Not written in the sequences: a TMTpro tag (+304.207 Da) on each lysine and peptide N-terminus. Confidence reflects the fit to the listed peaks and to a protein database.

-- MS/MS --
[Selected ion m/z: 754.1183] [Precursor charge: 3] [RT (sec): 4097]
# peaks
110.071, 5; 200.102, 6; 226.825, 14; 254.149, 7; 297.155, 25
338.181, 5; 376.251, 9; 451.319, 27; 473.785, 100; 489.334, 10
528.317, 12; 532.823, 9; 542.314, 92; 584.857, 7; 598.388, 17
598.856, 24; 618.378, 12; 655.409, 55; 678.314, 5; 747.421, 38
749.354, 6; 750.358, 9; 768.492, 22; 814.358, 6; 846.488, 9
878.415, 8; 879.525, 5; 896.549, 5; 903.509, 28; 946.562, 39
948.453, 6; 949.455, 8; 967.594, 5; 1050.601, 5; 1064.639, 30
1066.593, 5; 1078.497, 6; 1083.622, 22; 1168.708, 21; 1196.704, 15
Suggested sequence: RGTVIDHIPAQIGFK
Confidence in the match: 99%
Lower-ranked matches: none
Theoretical neutral mass: 2259.3349 Da
Precursor error: -0.8 ppm
Observed mass: 2259.333 Da
Stretches of unproven order: R1-D6
Fragment ions:
mz,ion
473.785,b6(2+)
542.314,b7(2+)
655.409,y3
946.562,b6
1064.639,y7
451.319,y1
297.155,int PAQ
598.856,b8(2+)
768.492,y4
1083.622,b7
1168.708,a8
598.388,y2
1196.704,b8
532.823,y7(2+)
200.102,int AQ
110.071,imm. H
879.525,y5-NH3
1066.593,b7-NH3
896.549,y5
967.594,y6
Another precursor seems to contribute: ALEEVGLTEAQAQEM(ox)YR [z=3] - y2 338.181, b2 489.334, b3 618.378, b4 747.421, b5 846.488, b6 903.509

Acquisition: The protease used was trypsin. Acquired on Orbitrap Fusion Lumos.